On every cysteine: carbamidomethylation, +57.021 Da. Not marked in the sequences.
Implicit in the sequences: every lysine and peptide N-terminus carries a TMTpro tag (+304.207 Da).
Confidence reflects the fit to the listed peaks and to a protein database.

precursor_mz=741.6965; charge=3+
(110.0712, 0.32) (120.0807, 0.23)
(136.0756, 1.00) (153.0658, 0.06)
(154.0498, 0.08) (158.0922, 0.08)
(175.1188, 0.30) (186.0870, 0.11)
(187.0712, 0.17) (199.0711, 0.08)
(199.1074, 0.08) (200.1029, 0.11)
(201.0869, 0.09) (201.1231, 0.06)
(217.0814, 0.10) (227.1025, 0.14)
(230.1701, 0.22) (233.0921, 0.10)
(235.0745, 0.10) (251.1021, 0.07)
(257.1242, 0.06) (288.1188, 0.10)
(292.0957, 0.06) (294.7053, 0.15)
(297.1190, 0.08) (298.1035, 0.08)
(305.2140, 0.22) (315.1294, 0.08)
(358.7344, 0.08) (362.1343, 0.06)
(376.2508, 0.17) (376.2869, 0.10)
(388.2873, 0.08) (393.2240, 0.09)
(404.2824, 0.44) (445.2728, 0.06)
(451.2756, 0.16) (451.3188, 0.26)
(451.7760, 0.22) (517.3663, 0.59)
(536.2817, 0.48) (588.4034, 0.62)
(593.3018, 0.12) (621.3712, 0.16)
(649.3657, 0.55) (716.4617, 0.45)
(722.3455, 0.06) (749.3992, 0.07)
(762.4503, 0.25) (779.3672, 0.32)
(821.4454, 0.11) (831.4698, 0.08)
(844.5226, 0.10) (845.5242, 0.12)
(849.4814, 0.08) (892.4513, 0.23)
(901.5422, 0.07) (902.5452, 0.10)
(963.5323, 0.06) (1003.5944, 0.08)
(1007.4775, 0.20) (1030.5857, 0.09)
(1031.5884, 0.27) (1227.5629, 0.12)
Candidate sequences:
* ACLISM(+15.99)GYDLGEAEFAR (prob. 0.99)
Modified residues: oxidation on M6 | Formula: C90[13C]7H152N22[15N]2O31S2 | Calculated mass: 2222.0672 Da | Precursor mass error: +0.2 ppm | Backbone bonds with an ion: 13 of 16 | Source protein: Alpha-actinin-2 (ACTN2, P35609) | Residues: 780-796 | Order not shown by the fragments: G7-Y8, A13-E14, F15-A16
Annotation: 120.0807 -> imm. F, 136.0756 -> imm. Y, 158.0922 -> y(1)-NH3, 175.1188 -> y(1), 292.0957 -> internal SM(+15.99)G, 305.2140 -> intact tag, 376.2508 -> b(1), 393.2240 -> y(3), 536.2817 -> b(2), 593.3018 -> y(5), 621.3712 -> a(3), 649.3657 -> b(3), 722.3455 -> y(6), 762.4503 -> b(4), 779.3672 -> y(7), 831.4698 -> b(5)-H2O, 849.4814 -> b(5), 892.4513 -> y(8), 1007.4775 -> y(9), 1227.5629 -> y(11)

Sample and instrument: Organism(s): Homo sapiens. The proteins were cleaved with trypsin. For these measurements the instrument was Orbitrap Exploris 480 and fragmentation was done by HCD.